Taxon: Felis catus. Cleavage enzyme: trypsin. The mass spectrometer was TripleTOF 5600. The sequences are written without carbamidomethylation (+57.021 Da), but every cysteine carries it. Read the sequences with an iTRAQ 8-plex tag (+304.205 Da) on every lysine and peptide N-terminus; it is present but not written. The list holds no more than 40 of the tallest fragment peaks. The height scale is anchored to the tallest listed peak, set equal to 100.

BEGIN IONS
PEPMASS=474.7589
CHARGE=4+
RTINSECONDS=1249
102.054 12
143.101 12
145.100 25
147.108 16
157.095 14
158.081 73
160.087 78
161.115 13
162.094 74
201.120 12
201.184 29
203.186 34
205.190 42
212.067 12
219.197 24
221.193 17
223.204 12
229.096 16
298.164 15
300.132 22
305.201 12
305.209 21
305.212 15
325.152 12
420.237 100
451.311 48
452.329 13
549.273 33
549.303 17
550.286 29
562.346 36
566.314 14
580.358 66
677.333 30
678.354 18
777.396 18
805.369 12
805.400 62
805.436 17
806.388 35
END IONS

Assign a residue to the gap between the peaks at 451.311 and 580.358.
Peak-to-peak difference 129.047; matches glutamate (E), residue mass 129.043.

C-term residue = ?
K, that is, lysine.

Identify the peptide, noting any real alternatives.
1. DEQQINNAVEK (prob. 99%)

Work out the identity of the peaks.
  102.054 immonium E
  305.209 intact tag
  420.237 b1
  451.311 y1
  549.273 b2
  562.346 y2-H2O
  580.358 y2
  677.333 b3
  777.396 a4
  805.400 b4

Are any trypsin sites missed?
Missed sites: 0.

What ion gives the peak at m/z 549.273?
Peak m/z 549.273 -> b2: the first 2 residues (DE), charge 1+.